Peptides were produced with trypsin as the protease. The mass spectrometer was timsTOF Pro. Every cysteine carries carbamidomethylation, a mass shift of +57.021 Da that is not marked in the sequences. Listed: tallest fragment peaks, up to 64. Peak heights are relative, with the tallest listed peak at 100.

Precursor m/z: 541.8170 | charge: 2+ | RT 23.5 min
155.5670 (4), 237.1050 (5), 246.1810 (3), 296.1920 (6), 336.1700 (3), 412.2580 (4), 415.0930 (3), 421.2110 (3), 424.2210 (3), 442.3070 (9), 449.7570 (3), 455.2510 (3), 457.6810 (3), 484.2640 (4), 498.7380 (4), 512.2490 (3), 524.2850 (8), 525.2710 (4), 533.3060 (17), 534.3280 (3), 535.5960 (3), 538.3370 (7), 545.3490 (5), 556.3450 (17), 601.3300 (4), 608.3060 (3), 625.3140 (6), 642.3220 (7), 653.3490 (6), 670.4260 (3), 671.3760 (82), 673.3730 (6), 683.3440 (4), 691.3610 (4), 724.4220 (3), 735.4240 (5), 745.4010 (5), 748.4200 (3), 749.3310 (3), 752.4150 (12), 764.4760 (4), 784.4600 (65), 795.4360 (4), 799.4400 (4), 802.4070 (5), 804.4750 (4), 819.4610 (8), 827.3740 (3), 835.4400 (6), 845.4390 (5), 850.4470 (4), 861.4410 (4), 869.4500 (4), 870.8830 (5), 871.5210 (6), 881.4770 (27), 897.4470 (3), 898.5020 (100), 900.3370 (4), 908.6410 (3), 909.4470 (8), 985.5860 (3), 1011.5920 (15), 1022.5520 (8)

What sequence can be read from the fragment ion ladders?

With m/z 541.8170 and charge 2+, the precursor has a neutral mass of 1081.619 Da.

y ions in order from the C-terminus, measured from water plus a proton (19.018):
y2 246.1810: +227.1632 = a gap that fits K + V (order open)
y4 442.3070: +196.1260 = a gap that fits P + V (order open)
y5 556.3450: +114.0380 = N
y6 671.3760: +115.0310 = D
y7 784.4600: +113.0840 = L/I
y8 898.5020: +114.0420 = N
y9 1011.5920: +113.0900 = L/I
Last y ion to MH+: 71.03 = A

Reading, N- to C-terminus: ALNLDN(196.1260 Da)(227.1632 Da) (unresolved stretches are given as masses). Each L may be isoleucine.

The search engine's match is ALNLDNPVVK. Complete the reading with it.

PV accounts for the 196.1260 gap (calc. 196.121).
VK accounts for the 227.1632 gap (calc. 227.163).
Total: 1081.613 Da calculated, 1081.619 Da from the precursor.

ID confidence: 99%
Annotated peaks:
246.18 → y2
412.26 → b4
442.31 → y4
449.76 → y8++
533.31 → precursor-NH3++
556.35 → y5
671.38 → y6
784.46 → y7
881.48 → y8-NH3
898.50 → y8
1011.59 → y9